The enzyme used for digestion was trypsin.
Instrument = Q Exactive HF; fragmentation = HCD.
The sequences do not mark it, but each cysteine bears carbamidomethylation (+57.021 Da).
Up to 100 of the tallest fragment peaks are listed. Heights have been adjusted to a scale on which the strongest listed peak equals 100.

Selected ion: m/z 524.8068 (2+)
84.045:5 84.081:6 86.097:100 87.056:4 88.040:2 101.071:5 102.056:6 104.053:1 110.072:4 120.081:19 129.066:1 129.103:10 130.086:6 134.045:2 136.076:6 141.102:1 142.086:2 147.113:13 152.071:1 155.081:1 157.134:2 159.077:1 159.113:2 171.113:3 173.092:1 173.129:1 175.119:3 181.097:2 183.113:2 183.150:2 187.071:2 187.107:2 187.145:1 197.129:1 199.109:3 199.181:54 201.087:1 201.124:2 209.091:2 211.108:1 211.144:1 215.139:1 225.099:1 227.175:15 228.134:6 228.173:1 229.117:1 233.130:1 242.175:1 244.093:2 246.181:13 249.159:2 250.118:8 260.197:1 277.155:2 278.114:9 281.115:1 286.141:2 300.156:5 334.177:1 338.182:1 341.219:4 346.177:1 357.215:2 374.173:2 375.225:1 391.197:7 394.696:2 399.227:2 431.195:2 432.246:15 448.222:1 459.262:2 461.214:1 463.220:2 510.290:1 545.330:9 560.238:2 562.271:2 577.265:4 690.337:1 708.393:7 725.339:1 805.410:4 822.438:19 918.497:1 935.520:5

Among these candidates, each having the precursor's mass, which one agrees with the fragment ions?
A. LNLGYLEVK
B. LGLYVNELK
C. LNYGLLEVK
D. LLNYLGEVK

It is D, LLNYLGEVK. How many b and y ions does each candidate match? 7 for A, 4 for B, 7 for C and 10 for D.

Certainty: 0.99
Peak annotations: 147.113 = y1+, 246.181 = y2+, 375.225 = y3+, 432.246 = y4+, 545.330 = y5+, 708.393 = y6+, 822.438 = y7+, 935.520 = y8+, 227.175 = b2+, 341.219 = b3+, 129.103 = y1-H2O+, 130.086 = y1-NH3+, 228.173 = y2-H2O+, 357.215 = y3-H2O+, 805.410 = y7-NH3+, 918.497 = y8-NH3+, 459.262 = y8-H2O++, 199.181 = a2+, 159.077 = int. GE-CO, 171.113 = int. LG, 187.071 = int. GE, 201.124 = int. EV-CO, 211.108 = int. EV-H2O, 228.134 = int. LN, 229.117 = int. EV, 249.159 = int. YL-CO, 250.118 = int. NY-CO, 277.155 = int. YL, 278.114 = int. NY, 286.141 = int. GEV, 300.156 = int. LGE, 334.177 = int. YLG, 391.197 = int. LNY, 399.227 = int. LGEV, 448.222 = int. NYLG, 463.220 = int. YLGE, 84.045 = immonium E-H2O, 84.081 = immonium K-NH3, 86.097 = immonium L/I, 87.056 = immonium N, 102.056 = immonium E, 136.076 = immonium Y